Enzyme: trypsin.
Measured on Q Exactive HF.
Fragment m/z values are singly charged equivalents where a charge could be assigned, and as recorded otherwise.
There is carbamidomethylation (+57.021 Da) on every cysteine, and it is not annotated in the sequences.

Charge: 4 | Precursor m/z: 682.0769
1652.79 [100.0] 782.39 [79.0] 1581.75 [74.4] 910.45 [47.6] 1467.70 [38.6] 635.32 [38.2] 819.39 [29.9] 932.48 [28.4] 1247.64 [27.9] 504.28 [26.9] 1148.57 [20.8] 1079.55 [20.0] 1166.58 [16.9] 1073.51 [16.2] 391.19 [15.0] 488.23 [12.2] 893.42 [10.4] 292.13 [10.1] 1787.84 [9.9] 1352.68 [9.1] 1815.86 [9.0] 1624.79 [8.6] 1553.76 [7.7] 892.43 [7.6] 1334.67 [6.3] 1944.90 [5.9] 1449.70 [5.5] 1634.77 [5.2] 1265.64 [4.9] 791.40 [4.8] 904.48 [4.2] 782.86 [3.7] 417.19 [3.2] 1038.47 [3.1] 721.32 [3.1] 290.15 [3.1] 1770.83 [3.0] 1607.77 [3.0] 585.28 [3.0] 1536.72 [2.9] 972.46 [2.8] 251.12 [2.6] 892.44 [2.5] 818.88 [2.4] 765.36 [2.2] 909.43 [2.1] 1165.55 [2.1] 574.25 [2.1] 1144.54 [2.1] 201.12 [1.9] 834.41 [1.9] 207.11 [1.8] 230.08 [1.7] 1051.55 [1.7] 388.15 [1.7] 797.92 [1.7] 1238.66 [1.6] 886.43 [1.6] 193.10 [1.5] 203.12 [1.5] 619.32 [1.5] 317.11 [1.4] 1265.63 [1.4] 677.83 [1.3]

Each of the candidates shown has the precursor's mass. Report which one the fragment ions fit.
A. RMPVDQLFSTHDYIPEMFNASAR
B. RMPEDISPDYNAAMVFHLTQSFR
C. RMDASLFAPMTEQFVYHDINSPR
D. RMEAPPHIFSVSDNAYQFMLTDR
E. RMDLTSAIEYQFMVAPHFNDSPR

Option: D; peptide: RMEAPPHIFSVSDNAYQFMLTDR. Ion matches (b and y): 0 for A, 1 for B, 2 for C, 22 for D and 0 for E.

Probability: 99%
Ions assigned: 1652.79 [b15] | 782.39 [y6] | 1581.75 [b14] | 910.45 [y7] | 1467.70 [b13] | 635.32 [y5] | 819.39 [b7] | 932.48 [b8] | 1247.64 [b11-H2O] | 504.28 [y4] | 1148.57 [b10-H2O] | 1079.55 [b9] | 1166.58 [b10] | 1073.51 [y8] | 391.19 [y3] | 488.23 [b4] | 893.42 [y7-NH3] | 1352.68 [b12] | 1815.86 [b16] | 1624.79 [a15] | 1553.76 [a14] | 892.43 [y7-H2O] | 1334.67 [b12-H2O] | 1449.70 [b13-H2O] | 1634.77 [b15-H2O] | 1265.64 [b11] | 791.40 [a7] | 904.48 [a8] | 782.86 [b14-NH3^2] | 417.19 [b3] | 290.15 [y2] | 585.28 [b5] | 972.46 [b17^2] | 765.36 [y6-NH3] | 1144.54 [y9] | 230.08 [DN internal] | 1051.55 [a9] | 388.15 [SDNA internal] | 317.11 [SDN internal]